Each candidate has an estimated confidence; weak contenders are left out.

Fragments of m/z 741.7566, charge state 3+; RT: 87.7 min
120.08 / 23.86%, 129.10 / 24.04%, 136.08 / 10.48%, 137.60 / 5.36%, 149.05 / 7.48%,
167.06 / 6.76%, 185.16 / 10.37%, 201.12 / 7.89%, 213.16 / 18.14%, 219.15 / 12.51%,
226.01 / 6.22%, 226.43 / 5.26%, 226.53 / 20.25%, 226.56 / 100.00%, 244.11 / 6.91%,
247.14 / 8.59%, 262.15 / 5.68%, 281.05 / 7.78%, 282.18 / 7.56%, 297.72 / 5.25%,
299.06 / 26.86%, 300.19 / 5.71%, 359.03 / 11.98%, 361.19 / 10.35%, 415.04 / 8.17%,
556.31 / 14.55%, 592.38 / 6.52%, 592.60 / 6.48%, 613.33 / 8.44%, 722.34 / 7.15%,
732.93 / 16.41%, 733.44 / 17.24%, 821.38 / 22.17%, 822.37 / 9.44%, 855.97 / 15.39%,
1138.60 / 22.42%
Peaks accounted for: 556.31: y_6; 613.33: y_7 +G; 732.93: y_15²⁺; 247.14: b_2 +FV; 361.19: b_3 +N; 129.10: y_1-H2O; 219.15: a_2; 592.38: int(PPKGVL); 120.08: Imm-F; 733.44: y_15²⁺ M+1
Candidate: FVNLGIDPPKGVLLFGPPGTGK
Match confidence: high, 90%
Alternatives: none in contention
PTMs: none | Molecular formula: C106H167N25O27 | Calculated mass: 2222.2463 Da | Mass error: +0.7 ppm | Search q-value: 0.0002 | Observed mass: 2222.248 Da

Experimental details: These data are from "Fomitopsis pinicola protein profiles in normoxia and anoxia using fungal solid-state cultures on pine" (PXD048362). Species of origin: Fomitopsis pinicola. The digest was prepared with trypsin. Source instrument: Orbitrap Exploris 480.